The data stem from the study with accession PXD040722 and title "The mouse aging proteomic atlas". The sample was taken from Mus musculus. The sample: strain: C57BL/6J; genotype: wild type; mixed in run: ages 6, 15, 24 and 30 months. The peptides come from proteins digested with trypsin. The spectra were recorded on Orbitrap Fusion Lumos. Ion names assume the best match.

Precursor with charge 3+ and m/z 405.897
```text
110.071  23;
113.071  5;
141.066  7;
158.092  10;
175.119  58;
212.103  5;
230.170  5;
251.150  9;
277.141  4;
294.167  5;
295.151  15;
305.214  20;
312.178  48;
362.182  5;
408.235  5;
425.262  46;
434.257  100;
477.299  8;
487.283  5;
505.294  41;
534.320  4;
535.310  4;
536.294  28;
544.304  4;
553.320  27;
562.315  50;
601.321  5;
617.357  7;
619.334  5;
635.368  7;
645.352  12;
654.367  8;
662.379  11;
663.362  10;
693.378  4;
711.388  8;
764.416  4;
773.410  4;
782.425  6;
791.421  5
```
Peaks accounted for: 175.12 [y1]; 312.18 [y2]; 425.26 [y3]; 553.32 [y4]; 654.37 [y5]; 711.39 [y6]; 782.43 [y7]; 434.26 [b1]; 505.29 [b2]; 562.32 [b3]; 663.36 [b4]; 791.42 [b5]; 158.09 [y1-NH3]; 294.17 [y2-H2O]; 295.15 [y2-NH3]; 408.24 [y3-NH3]; 535.31 [y4-H2O]; 536.29 [y4-NH3]; 693.38 [y6-H2O]; 764.42 [y7-H2O]; 487.28 [b2-H2O]; 544.30 [b3-H2O]; 645.35 [b4-H2O]; 773.41 [b5-H2O]; 477.30 [a2]; 534.32 [a3]; 635.37 [a4]; 251.15 [internal-LH]; 110.07 [immonium H]; 305.21 [whole tag]
Candidate peptides:
1. [TMTpro]-EAGTQLHR 0.99
Chemical formula: C45[13C]7H87N15[15N]2O16 | Monoisotopic mass: 1214.6692 Da | Matched intensity: 91% | Backbone bonds with an ion: 7 of 7 | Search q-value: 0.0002